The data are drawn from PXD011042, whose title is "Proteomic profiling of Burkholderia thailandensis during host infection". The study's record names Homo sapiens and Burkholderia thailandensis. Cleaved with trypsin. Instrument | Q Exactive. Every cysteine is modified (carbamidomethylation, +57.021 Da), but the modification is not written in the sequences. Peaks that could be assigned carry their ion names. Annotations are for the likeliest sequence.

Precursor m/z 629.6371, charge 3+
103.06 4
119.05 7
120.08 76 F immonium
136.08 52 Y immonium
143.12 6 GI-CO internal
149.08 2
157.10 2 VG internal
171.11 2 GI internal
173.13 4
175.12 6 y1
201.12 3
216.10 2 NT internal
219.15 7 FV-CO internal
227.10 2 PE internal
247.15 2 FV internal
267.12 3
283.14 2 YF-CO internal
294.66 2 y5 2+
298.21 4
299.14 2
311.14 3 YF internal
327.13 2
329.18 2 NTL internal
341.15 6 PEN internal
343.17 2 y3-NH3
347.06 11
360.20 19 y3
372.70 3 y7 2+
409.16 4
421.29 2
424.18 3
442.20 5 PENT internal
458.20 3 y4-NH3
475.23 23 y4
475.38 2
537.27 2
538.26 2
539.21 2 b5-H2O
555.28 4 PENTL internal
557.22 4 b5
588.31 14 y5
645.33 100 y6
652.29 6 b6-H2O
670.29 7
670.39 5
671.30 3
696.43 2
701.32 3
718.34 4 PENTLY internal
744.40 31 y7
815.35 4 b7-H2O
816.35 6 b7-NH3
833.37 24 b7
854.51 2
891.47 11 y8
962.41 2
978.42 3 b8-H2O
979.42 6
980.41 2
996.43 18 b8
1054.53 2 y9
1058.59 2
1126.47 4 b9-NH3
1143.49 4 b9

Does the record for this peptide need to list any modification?
No, none to report.

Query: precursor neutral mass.
The expression (m/z − 1.00728) × 3 evaluates to 1885.889 Da.

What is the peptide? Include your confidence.
DPENTLYYFVGIDNAR
Posterior probability: 99%

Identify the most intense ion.
m/z 645.33 corresponds to y6, i.e. the last 6 residues (GIDNAR), charge 1+.